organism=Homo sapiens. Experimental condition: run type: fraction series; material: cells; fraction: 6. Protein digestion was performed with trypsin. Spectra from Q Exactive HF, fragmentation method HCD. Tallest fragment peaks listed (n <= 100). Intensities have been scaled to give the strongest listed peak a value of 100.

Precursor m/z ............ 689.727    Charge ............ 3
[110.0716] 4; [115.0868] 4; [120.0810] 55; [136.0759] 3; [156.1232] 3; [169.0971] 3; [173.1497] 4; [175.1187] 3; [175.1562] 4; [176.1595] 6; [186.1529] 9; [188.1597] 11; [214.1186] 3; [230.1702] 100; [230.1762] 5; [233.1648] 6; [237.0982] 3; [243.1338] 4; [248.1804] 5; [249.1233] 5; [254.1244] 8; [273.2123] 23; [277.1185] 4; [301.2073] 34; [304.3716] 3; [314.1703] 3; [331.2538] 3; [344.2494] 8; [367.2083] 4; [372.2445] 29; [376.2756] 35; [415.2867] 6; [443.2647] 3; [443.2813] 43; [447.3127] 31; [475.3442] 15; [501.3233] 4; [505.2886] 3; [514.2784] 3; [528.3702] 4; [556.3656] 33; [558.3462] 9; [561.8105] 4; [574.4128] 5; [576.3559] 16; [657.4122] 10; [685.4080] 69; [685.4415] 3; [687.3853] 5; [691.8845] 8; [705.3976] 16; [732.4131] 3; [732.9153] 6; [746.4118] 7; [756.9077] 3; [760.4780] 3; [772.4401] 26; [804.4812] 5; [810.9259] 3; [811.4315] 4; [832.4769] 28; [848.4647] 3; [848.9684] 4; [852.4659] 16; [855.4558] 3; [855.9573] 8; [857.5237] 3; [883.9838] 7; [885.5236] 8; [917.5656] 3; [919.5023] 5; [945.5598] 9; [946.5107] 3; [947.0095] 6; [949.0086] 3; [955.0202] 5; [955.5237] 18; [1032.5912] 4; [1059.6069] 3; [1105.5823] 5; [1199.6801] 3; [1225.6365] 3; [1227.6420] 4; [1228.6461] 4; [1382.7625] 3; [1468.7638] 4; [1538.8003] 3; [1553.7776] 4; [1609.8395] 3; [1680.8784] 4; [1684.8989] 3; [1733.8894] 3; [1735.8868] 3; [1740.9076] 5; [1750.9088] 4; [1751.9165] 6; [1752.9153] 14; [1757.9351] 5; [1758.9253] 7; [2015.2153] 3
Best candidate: (+229.16)-AAALEFLNRFEEAK(+229.16)
Chance of being right: 99%
Calculated monoisotopic mass: 2066.1566 Da | Share of listed intensity explained: 67% | Bonds covered: 13 of 13 | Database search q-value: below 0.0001 | Protein match: Stress-induced-phosphoprotein 1 (STIP1, P31948) | Taxon: Homo sapiens | Observed mass: 2066.159 Da | Residues whose order the peaks leave open: none
Peaks accounted for:
ion	m/z
immonium F	120.0810
intact tag	230.1702
internal-LE	243.1338
internal-EF-CO	249.1233
a1+	273.2123
internal-EF	277.1185
b1+	301.2073
internal-ALE	314.1703
a2+	344.2494
b2+	372.2445
y1+	376.2756
a3+	415.2867
b3+	443.2813
y2+	447.3127
a4+	528.3702
b4+	556.3656
y3-H2O+	558.3462
y7++	561.8105
y3+	576.3559
a5+	657.4122
b5+	685.4080
y4-H2O+	687.3853
y9++	691.8845
y4+	705.3976
b11++	746.4118
a6+	804.4812
b12++	810.9259
b12++ isotope	811.4315
b6+	832.4769
y12++	848.4647
y12++ isotope	848.9684
y5+	852.4659
y13++	883.9838
a7+	917.5656
b7+	945.5598
b8+	1059.6069
y7-NH3+	1105.5823
y9+	1382.7625